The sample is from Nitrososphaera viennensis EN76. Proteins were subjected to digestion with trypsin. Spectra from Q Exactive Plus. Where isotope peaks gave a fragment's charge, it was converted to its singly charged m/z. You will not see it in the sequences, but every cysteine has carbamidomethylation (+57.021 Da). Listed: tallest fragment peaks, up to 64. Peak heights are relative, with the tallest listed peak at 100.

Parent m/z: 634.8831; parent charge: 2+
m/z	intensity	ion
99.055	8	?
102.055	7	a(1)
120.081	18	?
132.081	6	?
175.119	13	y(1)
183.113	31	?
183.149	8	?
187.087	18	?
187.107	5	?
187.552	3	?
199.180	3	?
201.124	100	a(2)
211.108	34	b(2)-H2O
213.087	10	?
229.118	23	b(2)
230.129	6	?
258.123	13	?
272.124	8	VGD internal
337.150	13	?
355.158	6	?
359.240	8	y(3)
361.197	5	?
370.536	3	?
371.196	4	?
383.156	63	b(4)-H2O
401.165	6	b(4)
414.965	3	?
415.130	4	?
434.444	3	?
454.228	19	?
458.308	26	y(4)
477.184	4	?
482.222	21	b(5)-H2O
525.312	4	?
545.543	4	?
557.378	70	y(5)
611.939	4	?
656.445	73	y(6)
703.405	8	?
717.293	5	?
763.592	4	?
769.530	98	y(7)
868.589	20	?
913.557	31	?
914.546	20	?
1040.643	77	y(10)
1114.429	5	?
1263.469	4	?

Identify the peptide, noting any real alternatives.
EVGDVLVVVIAR (very strong)

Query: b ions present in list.
b2 and b4.

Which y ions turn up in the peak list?
y1, y3, y4, y5, y6, y7 and y10.